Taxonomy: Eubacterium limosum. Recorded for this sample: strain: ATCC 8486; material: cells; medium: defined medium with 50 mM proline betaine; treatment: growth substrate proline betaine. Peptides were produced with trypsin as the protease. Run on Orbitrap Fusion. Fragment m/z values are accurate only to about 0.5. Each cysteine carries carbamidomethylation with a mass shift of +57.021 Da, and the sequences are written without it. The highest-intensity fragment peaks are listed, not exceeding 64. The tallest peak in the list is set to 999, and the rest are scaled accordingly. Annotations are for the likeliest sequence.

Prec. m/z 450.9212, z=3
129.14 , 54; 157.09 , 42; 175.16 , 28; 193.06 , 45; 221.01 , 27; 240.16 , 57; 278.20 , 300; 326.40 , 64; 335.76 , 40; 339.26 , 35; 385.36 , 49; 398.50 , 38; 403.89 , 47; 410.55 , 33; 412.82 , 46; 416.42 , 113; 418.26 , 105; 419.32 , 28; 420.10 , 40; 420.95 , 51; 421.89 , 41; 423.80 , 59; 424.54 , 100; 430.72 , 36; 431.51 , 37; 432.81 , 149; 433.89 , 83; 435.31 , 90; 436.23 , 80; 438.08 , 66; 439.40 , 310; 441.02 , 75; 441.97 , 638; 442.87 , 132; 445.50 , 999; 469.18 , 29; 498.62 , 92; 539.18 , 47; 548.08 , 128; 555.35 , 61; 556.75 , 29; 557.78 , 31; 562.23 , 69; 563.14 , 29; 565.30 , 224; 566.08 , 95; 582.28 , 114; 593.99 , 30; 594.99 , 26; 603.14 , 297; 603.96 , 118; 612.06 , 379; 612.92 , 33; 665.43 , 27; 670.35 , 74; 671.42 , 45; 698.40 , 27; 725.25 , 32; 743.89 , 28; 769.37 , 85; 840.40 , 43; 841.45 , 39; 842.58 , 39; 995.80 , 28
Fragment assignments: {"y1 +R": 175.16, "y3 +NE": 418.26, "y4 +H": 555.35, "y4 2+": 278.20, "y5 +D": 670.35, "y5 2+": 335.76, "y6 +V": 769.37, "y6 2+": 385.36, "y7 2+ +L": 441.97, "y8 2+ +I": 498.62, "y9 2+ +V": 548.08, "y10 2+ +Q": 612.06, "b5": 582.28, "y1-H2O": 157.09, "y7-H2O 2+": 432.81, "y10-H2O 2+": 603.14, "b2-NH3": 240.16, "b3-NH3": 339.26, "y3 M+1": 419.32}
Candidates, best first:
#1 KQVILVDHNER - 0.99
Monoisotopic mass: 1349.7415 Da; Bonds covered: 9 of 10; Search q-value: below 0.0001; Precursor neutral mass: 1349.742 Da; Stretches of unproven order: N9-E10